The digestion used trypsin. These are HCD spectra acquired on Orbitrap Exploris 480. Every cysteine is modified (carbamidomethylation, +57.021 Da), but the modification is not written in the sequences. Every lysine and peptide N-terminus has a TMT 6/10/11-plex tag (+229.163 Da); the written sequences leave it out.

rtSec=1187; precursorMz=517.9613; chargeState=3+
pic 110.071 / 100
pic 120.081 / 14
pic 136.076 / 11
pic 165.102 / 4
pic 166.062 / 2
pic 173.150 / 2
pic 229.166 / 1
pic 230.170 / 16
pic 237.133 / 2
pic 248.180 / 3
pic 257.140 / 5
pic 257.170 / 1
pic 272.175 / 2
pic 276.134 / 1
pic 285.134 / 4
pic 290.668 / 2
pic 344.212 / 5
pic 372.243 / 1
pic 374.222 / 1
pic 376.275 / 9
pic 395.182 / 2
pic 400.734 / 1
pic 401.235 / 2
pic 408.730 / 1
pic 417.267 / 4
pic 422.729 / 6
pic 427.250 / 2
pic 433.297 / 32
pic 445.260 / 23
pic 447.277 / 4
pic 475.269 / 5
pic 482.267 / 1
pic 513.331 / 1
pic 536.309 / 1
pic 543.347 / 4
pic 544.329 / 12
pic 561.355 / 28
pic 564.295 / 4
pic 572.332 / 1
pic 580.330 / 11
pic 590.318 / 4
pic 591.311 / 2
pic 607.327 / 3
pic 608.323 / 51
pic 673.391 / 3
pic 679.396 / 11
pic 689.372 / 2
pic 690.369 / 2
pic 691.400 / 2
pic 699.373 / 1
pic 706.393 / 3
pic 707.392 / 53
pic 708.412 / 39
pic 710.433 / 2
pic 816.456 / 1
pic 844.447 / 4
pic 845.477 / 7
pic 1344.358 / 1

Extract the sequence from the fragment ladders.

Neutral mass 1550.862 Da (precursor m/z 517.9613, 3+).

Here is the y series, read from the C-terminus and starting from water plus a proton (19.018):
y1 376.275: +357.257 = K(+229.16)
y2 433.297: +57.022 = G
y3 561.355: +128.058 = Q
y5 845.477: +284.122 = a gap that could be F + H
Going from the last y ion to the whole peptide (MH+): 706.39 = a stretch that the mass alone does not identify

b ions: N-terminus first, starting mass one proton (1.007):
b1 344.212: +343.205 = N with the terminal +229.16
b2 445.260: +101.048 = T
b3 608.323: +163.063 = Y
b4 707.392: +99.069 = V
b5 844.447: +137.055 = H

The complement of y 561.355 lies 147.07 from b 844.447: F

Record: peptide NTYVHFQGK, matched; mass 1550.861 Da, calculated.

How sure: very high, 99%
Fragment matches:
immonium H 110.071
b4+ 707.392
b3+ 608.323
y2+ 433.297
y3+ 561.355
b2+ 445.260
cleaved tag 230.170
immonium F 120.081
y3-NH3+ 544.329
immonium Y 136.076
a4+ 679.396
a3+ 580.330
y1+ 376.275
y5+ 845.477
b5++ 422.729
b1+ 344.212
HF-CO internal 257.140
a2+ 417.267
b5+ 844.447
HF internal 285.134
b3-H2O+ 590.318
y3-H2O+ 543.347
b2-H2O+ 427.250
y4-NH3+ 691.400
b4-NH3+ 690.369
VH internal 237.133
FQ internal 276.134
a5+ 816.456